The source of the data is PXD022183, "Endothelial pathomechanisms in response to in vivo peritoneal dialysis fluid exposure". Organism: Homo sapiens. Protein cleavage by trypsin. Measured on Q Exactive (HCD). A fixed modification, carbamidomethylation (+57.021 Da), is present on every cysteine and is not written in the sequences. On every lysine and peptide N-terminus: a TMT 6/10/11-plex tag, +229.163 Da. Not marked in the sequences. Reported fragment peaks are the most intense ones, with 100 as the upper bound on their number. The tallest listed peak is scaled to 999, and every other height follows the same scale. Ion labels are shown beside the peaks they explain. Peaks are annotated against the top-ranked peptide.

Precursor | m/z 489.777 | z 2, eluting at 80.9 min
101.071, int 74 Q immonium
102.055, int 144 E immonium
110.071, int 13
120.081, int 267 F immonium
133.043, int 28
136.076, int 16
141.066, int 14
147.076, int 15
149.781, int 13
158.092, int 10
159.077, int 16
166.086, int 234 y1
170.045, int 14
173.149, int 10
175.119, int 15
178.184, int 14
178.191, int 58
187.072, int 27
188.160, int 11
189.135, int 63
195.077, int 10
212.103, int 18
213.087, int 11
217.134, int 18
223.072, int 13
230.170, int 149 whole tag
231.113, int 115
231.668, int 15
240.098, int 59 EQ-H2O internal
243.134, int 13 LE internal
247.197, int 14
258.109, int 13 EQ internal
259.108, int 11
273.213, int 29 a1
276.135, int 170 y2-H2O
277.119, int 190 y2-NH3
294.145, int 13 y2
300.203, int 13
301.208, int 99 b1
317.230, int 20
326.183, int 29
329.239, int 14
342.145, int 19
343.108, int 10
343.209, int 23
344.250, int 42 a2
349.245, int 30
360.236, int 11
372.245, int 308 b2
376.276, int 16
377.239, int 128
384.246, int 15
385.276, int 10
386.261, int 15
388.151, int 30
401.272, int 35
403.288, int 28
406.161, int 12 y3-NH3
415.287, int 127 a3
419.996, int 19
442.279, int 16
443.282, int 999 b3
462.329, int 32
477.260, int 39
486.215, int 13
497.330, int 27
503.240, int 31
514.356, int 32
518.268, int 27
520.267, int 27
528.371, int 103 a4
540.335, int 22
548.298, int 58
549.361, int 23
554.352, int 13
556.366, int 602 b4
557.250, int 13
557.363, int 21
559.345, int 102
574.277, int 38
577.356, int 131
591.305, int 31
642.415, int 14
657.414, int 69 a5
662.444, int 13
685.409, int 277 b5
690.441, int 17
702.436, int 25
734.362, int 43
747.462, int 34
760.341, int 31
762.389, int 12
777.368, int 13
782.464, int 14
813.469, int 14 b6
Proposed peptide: AAALEQF
Assignment confidence: 0.98
Modifications: only the fixed ones
Molecular formula: C42[13C]4H72N9[15N]O13
Source protein: NAD(P) transhydrogenase, mitochondrial (NNT, Q13423)
Species: Homo sapiens
Specificity: one end was not made by the enzyme
Order taken from the database: none